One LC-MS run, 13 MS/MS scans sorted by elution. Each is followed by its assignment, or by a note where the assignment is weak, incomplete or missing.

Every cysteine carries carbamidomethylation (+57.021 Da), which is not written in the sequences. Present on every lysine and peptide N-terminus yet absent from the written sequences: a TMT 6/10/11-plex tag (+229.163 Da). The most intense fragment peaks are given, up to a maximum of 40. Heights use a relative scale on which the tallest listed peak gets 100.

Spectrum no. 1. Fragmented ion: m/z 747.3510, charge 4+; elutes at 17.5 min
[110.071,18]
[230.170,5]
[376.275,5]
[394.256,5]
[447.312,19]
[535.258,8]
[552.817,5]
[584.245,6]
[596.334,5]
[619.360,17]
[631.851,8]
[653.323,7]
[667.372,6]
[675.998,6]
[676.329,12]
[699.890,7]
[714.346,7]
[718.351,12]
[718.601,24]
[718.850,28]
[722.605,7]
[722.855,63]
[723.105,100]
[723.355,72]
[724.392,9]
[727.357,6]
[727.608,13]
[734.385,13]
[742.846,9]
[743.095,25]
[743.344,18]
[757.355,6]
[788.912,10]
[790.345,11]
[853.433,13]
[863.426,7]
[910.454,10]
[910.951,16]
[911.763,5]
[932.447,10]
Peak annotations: y1 376.275 | y2 447.312 | y4 619.360 | y5 734.385 | y6 863.426 | y8(2+) 584.245 | b3(2+) 394.256 | b6(2+) 552.817 | b7(2+) 596.334 | b8(2+) 631.851 | b9(2+) 667.372 | b10(2+) 724.392 | b11(2+) 788.912 | b12(2+) 853.433 | b13(2+) 910.454 | y7-98 932.447 | y8-98(2+) 535.258 | precursor-98(4+) 722.855 | precursor-18(4+) 742.846 | precursor-17(4+) 743.095 | Imm-H 110.071 | tag ion 230.170 | precursor-98(4+)+i 723.105 | precursor-98(4+)+2i 723.355 | precursor-17(4+)+i 743.344 | b13(2+)+i 910.951
Call: AKETSESAANEENHS[+79.9663]EN[+0.9840]GDAK (highly likely)
Monoisotopic mass: 2985.3809 Da
Bonds covered: 14 of 20
Taxon: Danio rerio

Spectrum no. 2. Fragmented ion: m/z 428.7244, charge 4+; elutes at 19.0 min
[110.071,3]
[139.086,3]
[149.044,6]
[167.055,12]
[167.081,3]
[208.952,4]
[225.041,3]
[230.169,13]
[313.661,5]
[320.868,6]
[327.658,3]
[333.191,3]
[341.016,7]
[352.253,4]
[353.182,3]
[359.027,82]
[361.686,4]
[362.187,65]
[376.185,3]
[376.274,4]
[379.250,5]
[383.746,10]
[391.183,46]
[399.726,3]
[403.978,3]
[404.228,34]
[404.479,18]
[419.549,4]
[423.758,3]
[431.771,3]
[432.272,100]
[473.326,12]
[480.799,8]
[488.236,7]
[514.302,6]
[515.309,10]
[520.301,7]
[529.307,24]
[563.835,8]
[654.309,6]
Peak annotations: y1 376.274 | y2 473.326 | y4(2+) 383.746 | y5(2+) 432.272 | y6(2+) 480.799 | y6(3+) 320.868 | y5-17(2+) 423.758 | y7-98(2+) 515.309 | y8-98(2+) 563.835 | precursor-98(4+) 403.978 | Imm-H 110.071 | tag ion 230.169 | precursor-98(4+)+i 404.228 | precursor-98(4+)+2i 404.479
Call: CPPS[+79.9663]PPHRPK isolated at M+1 (almost certain)
Monoisotopic mass: 1709.8842 Da
Bonds covered: 5 of 9
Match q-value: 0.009
Taxon: Danio rerio

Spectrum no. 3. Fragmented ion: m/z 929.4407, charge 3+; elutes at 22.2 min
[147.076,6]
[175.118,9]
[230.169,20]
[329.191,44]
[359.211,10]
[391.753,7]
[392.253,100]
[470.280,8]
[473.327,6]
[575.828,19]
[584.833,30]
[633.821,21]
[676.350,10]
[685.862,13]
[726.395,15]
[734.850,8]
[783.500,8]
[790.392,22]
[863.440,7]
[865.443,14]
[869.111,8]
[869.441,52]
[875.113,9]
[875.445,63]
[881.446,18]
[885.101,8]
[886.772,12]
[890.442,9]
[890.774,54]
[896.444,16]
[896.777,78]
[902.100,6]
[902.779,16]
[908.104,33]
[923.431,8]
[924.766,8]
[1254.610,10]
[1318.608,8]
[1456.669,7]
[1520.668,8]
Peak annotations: y1 175.118 | y3 329.191 | y5 783.500 | y5(2+) 392.253 | y9(2+) 633.821 | y11(2+) 734.850 | b1 359.211 | b4 676.350 | b5 790.392 | b10 1318.608 | b12 1520.668 | y7-98(2+) 470.280 | y9-98(2+) 584.833 | y11-98(2+) 685.862 | b5-64 726.395 | b6-18 869.441 | b10-64 1254.610 | b12-64 1456.669 | precursor-98(3+) 896.777 | precursor-64(3+) 908.104 | precursor-18(3+) 923.431 | tag ion 230.169
Call: EM[+15.9949]GINPTNTDSN[+0.9840]TQSS[+79.9663]PKPGR (highly likely)
Monoisotopic mass: 2785.2995 Da
Bonds covered: 8 of 20
Taxon: Danio rerio

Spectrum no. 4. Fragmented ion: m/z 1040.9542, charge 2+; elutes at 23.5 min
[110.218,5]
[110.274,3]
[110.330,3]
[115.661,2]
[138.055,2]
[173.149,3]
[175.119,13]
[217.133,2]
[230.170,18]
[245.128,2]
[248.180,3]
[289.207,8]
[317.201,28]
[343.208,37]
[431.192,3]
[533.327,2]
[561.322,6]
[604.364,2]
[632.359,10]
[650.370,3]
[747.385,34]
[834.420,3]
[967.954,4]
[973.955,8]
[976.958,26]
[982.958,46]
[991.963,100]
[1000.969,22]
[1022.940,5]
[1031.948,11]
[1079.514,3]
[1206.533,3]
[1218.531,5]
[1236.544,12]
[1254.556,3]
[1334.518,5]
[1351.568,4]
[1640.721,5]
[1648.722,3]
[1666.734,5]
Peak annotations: y1 175.119 | y3 343.208 | y14 1334.518 | b1 317.201 | b3 561.322 | b4 632.359 | b5 747.385 | b6 834.420 | b9 1079.514 | y15-98 1351.568 | y18-98 1666.734 | b11-17 1236.544 | b16-98 1640.721 | a1 289.207 | a3 533.327 | a4 604.364 | precursor-98(2+) 991.963 | precursor-18(2+) 1031.948 | int PF-28 217.133 | int PF 245.128 | int PFAN[+0.9840] 431.192 | tag ion 230.170
Call: SPFAN[+0.9840]SSSASSSGSSS[+79.9663]PAR (more likely than not)

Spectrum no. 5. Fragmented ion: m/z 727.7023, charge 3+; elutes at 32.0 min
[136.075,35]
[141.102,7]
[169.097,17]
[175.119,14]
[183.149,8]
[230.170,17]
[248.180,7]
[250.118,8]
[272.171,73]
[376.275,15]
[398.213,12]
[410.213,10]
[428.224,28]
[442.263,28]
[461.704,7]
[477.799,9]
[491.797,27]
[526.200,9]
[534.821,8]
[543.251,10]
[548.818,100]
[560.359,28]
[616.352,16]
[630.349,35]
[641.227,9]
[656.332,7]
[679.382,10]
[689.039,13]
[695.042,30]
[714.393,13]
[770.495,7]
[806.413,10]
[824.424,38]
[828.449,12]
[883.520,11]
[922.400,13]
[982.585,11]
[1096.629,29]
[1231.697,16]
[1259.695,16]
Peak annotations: y1 175.119 | y2 272.171 | y4 526.200 | y5 641.227 | y8 922.400 | y8(2+) 461.704 | b6 883.520 | b6(2+) 442.263 | b7 982.585 | b7(2+) 491.797 | b8 1096.629 | b8(2+) 548.818 | b9 1259.695 | b9(2+) 630.349 | b11(2+) 714.393 | b13(2+) 828.449 | y4-98 428.224 | y5-98 543.251 | y6-98 656.332 | y8-98 824.424 | a9 1231.697 | precursor-98(3+) 695.042 | int PA-28 141.102 | int PA 169.097 | Imm-Y 136.075 | tag ion 230.170
Call: RPETVAVNYPALN[+0.9840]S[+79.9663]SPR (highly likely)
Monoisotopic mass: 2180.0830 Da
Bonds covered: 9 of 16
Taxon: Danio rerio

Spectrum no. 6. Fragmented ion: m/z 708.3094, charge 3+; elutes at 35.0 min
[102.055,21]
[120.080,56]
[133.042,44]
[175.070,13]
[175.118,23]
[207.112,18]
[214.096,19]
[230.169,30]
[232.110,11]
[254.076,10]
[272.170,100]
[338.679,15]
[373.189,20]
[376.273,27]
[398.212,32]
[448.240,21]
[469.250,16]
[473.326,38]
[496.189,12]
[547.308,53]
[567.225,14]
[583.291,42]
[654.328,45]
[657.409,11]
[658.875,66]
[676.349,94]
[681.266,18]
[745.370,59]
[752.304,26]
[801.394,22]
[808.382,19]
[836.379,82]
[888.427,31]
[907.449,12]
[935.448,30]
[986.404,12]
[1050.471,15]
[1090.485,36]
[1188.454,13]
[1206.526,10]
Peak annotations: y1 175.118 | y2 272.170 | y4 496.189 | y5 567.225 | y6 681.266 | y7 752.304 | y9 986.404 | y11 1188.454 | b2 448.240 | b3 547.308 | b4 676.349 | b5 836.379 | b6 935.448 | b7 1050.471 | y4-98 398.212 | y5-98 469.250 | y6-98 583.291 | y7-98 654.328 | y8-98 801.394 | y9-98 888.427 | y11-98 1090.485 | b9-18 1206.526 | a5 808.382 | a6 907.449 | int SS 175.070 | Imm-E 102.055 | Imm-F 120.080 | Imm-C(cam) 133.042 | tag ion 230.169
Call: MSVECVN[+0.9840]SSFANAGS[+79.9663]PR (highly likely)
Monoisotopic mass: 2121.9063 Da
Bonds covered: 13 of 16
Taxon: Danio rerio

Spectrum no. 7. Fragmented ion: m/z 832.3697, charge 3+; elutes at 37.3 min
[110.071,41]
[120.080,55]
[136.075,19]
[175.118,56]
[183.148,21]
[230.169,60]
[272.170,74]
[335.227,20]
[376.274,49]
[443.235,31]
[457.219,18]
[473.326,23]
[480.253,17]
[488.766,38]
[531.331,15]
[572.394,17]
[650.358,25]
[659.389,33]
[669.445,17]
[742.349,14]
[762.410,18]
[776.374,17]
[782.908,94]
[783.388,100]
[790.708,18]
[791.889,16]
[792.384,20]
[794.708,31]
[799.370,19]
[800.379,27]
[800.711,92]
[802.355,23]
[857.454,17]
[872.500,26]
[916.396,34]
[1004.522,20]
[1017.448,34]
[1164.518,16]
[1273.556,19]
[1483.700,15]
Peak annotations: y1 175.118 | y2 272.170 | y4 443.235 | y7 802.355 | y8 916.396 | y9 1017.448 | y10 1164.518 | b3 531.331 | b4 659.389 | b6-98 857.454 | b7-98 1004.522 | precursor-98(3+) 799.370 | Imm-F 120.080 | tag ion 230.169
Call: LTSQES[+79.9663]FNNFTNNNMGNPR isolated at M+1 (more likely than not) / LTSQES[+79.9663]FNN[+0.9840]FTNNNMGNPR (less likely) / LTSQES[+79.9663]FN[+0.9840]NFTNNNMGNPR (less likely)
A deamidated peptide is hard to tell from a heavier isotope of the unmodified one.
Taxon: Danio rerio

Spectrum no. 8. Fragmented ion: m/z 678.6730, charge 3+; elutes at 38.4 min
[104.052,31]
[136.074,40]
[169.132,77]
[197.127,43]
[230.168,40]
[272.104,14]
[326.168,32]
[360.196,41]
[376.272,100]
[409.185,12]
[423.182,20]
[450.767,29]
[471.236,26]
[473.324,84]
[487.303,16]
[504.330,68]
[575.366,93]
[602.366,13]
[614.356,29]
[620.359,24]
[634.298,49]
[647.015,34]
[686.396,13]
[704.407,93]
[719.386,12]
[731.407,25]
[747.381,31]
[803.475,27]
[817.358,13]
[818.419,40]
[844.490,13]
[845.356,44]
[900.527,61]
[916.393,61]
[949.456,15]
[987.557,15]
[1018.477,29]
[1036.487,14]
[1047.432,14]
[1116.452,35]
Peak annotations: y1 376.272 | y2 504.330 | y3 575.366 | y4 704.407 | y5 803.475 | y6 900.527 | y6(2+) 450.767 | y7 987.557 | b5 845.356 | b6 916.393 | b7 1047.432 | y2-17 487.303 | y4-18 686.396 | b3-98 471.236 | b4-98 634.298 | b5-98 747.381 | b6-98 818.419 | b7-98 949.456 | b8-98 1036.487 | b8-18 1116.452 | a5 817.358 | int PV-28 169.132 | int PV 197.127 | int PVE 326.168 | Imm-M 104.052 | Imm-Y 136.074 | tag ion 230.168
Call: N[+0.9840]GS[+79.9663]YIAMSPVEAQK (highly likely)
Monoisotopic mass: 2032.9946 Da
Bonds covered: 9 of 13
Taxon: Danio rerio

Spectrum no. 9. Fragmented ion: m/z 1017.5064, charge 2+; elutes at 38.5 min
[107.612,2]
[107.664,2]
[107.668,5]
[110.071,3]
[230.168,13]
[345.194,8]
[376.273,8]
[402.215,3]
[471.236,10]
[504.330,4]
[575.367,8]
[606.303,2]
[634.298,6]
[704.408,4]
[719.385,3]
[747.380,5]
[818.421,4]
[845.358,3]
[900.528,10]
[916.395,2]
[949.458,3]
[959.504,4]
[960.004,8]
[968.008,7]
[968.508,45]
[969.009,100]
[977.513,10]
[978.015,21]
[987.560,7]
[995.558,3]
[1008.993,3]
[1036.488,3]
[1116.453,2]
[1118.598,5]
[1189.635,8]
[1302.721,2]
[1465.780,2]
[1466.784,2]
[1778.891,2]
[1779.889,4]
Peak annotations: y1 376.273 | y2 504.330 | y3 575.367 | y4 704.408 | y6 900.528 | y7 987.560 | y8 1118.598 | y9 1189.635 | y10 1302.721 | y11 1465.780 | b1 345.194 | b2 402.215 | b5 845.358 | b6 916.395 | b3-98 471.236 | b4-98 634.298 | b5-98 747.380 | b6-98 818.421 | b7-98 949.458 | b8-98 1036.488 | b8-18 1116.453 | precursor-98(2+) 968.508 | tag ion 230.168 | precursor-98(2+)+i 969.009 | y11+i 1466.784
Call: N[+0.9840]GS[+79.9663]YIAMSPVEAQK (highly likely)
Monoisotopic mass: 2032.9946 Da
Bonds covered: 12 of 13
Taxon: Danio rerio

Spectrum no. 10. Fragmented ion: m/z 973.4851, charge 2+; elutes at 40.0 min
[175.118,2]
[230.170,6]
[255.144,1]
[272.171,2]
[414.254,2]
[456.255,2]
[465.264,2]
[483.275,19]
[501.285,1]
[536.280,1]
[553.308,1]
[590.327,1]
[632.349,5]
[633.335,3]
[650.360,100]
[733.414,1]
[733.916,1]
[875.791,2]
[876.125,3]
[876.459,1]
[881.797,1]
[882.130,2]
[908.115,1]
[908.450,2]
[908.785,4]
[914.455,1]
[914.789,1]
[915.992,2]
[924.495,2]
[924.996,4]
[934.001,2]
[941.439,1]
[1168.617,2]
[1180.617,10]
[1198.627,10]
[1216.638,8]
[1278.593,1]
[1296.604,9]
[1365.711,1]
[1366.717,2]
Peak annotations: y1 175.118 | y2 272.171 | y4 456.255 | y5 553.308 | y6 650.360 | y13 1365.711 | b2 414.254 | b10 1296.604 | y2-17 255.144 | y5-17 536.280 | y6-18 632.349 | y6-17 633.335 | b3-98 483.275 | b10-98 1198.627 | b10-18 1278.593 | precursor-98(2+) 924.495 | tag ion 230.170 | precursor-98(2+)+i 924.996 | y13+i 1366.717
Call: PSS[+79.9663]PTAFALDPPPSPR (more likely than not) / PSSPT[+79.9663]AFALDPPPSPR (less likely)
The doubt is over which residue is modified.
Taxon: Danio rerio

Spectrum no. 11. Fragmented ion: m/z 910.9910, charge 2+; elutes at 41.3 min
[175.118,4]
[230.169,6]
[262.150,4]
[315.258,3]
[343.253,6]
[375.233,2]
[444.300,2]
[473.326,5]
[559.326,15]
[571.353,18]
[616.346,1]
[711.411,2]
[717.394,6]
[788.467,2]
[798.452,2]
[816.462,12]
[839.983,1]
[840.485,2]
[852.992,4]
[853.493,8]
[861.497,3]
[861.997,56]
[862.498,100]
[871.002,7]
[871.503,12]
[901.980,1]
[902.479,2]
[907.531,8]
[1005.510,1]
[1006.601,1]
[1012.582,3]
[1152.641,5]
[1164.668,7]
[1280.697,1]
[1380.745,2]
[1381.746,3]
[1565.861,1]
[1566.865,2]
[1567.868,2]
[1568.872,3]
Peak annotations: y1 175.118 | y2 262.150 | y3 375.233 | y5 571.353 | y9 1005.510 | b1 343.253 | b2 444.300 | b3 559.326 | b4 616.346 | b5 717.394 | b6 816.462 | b8 1012.582 | y7-98 711.411 | y9-98 907.531 | y10-98 1006.601 | y12-98 1164.668 | y14-98 1380.745 | b6-18 798.452 | b10-98 1152.641 | a1 315.258 | a6 788.467 | precursor-98(2+) 861.997 | precursor-18(2+) 901.980 | precursor-17(2+) 902.479 | tag ion 230.169 | precursor-98(2+)+i 862.498 | y14-98+i 1381.746
Call: LTN[+0.9840]GTVPVAS[+79.9663]PVLSR (highly likely)
Monoisotopic mass: 1819.9648 Da
Bonds covered: 11 of 14
Taxon: Danio rerio

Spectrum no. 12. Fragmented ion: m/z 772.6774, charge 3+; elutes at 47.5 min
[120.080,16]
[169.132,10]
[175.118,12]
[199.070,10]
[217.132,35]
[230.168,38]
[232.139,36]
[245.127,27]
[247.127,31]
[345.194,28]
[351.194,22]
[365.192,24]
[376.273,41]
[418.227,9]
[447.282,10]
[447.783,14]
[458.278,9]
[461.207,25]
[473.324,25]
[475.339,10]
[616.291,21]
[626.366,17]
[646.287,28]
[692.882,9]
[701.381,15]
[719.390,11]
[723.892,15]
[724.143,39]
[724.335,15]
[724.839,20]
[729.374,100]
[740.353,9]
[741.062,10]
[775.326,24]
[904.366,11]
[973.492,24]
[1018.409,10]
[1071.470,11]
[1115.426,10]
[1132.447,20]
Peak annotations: y1 175.118 | y2 232.139 | y5 461.207 | y7 646.287 | y8 775.326 | y9 904.366 | y10 1018.409 | y11 1132.447 | b1 345.194 | b7 1071.470 | y11-17 1115.426 | b4-98 616.291 | b5-98 729.374 | b7-98 973.492 | int PF-28 217.132 | int PF 245.127 | Imm-F 120.080 | tag ion 230.168
Call: N[+0.9840]AMS[+79.9663]LPFLNNEEGQGGDGR (highly likely)
Monoisotopic mass: 2315.0092 Da
Bonds covered: 10 of 18
Taxon: Danio rerio

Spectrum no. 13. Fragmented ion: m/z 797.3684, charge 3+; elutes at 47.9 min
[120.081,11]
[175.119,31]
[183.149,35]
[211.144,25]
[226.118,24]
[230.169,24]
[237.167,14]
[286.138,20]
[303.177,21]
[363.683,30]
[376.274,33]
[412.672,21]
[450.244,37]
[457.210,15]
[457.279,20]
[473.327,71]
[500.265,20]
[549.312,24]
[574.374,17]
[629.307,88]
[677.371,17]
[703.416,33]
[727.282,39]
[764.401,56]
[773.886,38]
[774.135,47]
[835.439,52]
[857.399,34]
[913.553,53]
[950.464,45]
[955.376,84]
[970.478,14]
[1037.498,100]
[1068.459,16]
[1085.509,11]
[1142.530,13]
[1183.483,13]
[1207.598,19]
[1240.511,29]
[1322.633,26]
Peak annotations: y1 175.119 | y2 303.177 | y3 450.244 | y4 549.312 | y5 677.371 | y6 764.401 | y7 835.439 | y8 950.464 | y9 1037.498 | y11 1207.598 | y12 1322.633 | b4 727.282 | b6 955.376 | b7 1068.459 | b8 1183.483 | b9 1240.511 | b3-98 500.265 | b4-98 629.307 | b6-98 857.399 | b7-98 970.478 | b8-98 1085.509 | b9-98 1142.530 | int IN[+0.9840]G 286.138 | int PMIN[+0.9840] 457.210 | Imm-F 120.081 | tag ion 230.169
Call: SNS[+79.9663]EPMIN[+0.9840]GLSDASQVFQR (highly likely)
Monoisotopic mass: 2389.0824 Da
Bonds covered: 14 of 18
Taxon: Danio rerio

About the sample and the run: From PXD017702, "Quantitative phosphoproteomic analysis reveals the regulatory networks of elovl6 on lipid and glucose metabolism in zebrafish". In terms of species, the sample is from Danio rerio. The study asks how loss of the fatty acid elongase elovl6 rewires lipid and glucose metabolism in zebrafish liver. Livers of wild-type and elovl6 knockout fish (three fish pooled per sample, three samples per genotype) were analysed by transcriptomics, TMT proteomics and TMT phosphoproteomics. These runs are high-pH fractions of one TMT-labelled, phosphopeptide-enriched pool holding both genotypes. Experimental condition: material: liver; extract: IMAC phosphopeptide enrichment; tmt mix: wild type and elovl6 knockout livers. Enzyme: trypsin. Which instrument and fragmentation? Q Exactive Plus and HCD.